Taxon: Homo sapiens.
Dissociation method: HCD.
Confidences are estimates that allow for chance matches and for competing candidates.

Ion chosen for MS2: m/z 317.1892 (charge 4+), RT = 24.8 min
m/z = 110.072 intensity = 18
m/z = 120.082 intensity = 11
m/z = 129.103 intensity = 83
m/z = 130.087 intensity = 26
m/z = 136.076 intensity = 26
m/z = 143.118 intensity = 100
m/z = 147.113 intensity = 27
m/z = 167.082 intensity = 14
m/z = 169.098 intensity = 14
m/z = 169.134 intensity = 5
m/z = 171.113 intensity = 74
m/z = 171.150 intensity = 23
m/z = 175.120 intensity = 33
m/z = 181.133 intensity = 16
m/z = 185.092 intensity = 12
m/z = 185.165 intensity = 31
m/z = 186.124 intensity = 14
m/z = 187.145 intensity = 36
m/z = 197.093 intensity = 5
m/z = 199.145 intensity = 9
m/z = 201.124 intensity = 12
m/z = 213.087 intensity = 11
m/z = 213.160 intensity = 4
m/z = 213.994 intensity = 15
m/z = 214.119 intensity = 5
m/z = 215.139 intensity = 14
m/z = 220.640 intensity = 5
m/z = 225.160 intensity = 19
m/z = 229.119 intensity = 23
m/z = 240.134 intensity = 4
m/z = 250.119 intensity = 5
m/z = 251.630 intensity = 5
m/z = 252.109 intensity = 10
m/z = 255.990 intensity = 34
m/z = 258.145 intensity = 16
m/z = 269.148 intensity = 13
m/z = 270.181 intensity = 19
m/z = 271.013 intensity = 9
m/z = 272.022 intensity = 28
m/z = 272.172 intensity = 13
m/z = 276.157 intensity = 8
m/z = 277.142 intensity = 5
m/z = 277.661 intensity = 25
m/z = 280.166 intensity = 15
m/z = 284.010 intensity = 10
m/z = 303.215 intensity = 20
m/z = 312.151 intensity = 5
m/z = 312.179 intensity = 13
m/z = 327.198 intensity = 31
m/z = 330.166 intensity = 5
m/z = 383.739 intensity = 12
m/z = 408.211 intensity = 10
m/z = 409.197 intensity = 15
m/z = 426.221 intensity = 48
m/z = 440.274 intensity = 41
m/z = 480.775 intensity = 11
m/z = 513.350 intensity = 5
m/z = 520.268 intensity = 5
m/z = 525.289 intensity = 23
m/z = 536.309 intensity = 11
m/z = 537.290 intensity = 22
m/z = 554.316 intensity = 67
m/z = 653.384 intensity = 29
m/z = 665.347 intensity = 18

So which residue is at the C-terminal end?
Lysine, i.e. K.

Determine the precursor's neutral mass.
The neutral mass is 1264.728 Da, from (m/z − 1.00728) × 4.

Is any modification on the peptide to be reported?
Nope.

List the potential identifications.
AVVETLVNHRK
Confidence: high

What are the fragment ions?
110.072 immonium H, 129.103 y1-H2O, 130.087 y1-NH3, 143.118 a2, 147.113 y1, 171.113 b2, 171.150 internal-VV-CO, 185.165 internal-LV-CO, 186.124 internal-VN-CO, 187.145 internal-TL-CO, 199.145 internal-VV, 201.124 internal-VE-CO, 213.160 internal-LV, 214.119 internal-VN, 215.139 internal-TL, 220.640 y3++, 229.119 internal-VE, 252.109 internal-NH, 269.148 y4-NH3++, 270.181 b3, 277.661 y4++, 303.215 y2, 327.198 y5++, 330.166 internal-VET, 383.739 y6++, 408.211 internal-NHR, 440.274 y3, 536.309 y4-H2O, 537.290 y4-NH3, 554.316 y4, 653.384 y5